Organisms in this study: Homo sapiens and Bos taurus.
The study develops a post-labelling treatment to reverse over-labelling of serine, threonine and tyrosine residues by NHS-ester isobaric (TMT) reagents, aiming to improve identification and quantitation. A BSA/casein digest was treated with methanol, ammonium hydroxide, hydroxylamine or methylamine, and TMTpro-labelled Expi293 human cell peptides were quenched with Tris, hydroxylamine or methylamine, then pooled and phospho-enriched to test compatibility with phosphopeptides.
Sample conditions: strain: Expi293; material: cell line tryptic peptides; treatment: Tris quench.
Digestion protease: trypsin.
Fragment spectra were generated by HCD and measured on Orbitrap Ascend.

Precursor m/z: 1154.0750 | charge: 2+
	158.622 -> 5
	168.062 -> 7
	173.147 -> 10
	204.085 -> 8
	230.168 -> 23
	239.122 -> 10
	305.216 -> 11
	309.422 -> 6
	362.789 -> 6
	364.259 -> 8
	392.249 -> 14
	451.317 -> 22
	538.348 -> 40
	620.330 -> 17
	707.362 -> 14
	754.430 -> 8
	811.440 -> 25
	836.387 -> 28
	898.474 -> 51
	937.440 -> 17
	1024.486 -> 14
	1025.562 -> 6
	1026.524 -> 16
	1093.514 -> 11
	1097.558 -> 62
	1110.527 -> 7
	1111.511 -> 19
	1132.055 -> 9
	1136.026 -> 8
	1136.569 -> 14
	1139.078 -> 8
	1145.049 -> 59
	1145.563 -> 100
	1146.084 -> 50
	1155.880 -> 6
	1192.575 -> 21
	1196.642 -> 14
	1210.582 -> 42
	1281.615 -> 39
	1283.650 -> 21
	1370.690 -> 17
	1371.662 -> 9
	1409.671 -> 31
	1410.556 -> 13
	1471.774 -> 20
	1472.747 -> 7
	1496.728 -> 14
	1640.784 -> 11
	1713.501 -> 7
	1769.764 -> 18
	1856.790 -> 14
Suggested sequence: [TMTpro]-SNNSETSSVAQSGSESK[TMTpro] - confident
Share of listed intensity explained: 74% | Measured neutral mass: 2306.135 Da
Annotation: 451.317 y1, 538.348 y2, 754.430 y4, 811.440 y5, 898.474 y6, 1026.524 y7, 1097.558 y8, 1196.642 y9, 1283.650 y10, 1370.690 y11, 1471.774 y12, 392.249 b1, 620.330 b3, 707.362 b4, 836.387 b5, 937.440 b6, 1024.486 b7, 1111.511 b8, 1210.582 b9, 1281.615 b10, 1409.671 b11, 1496.728 b12, 1640.784 b14, 1093.514 b8-H2O, 1192.575 b9-H2O, 364.259 a1, 1145.049 parent-H2O^2, 1145.563 parent-NH3^2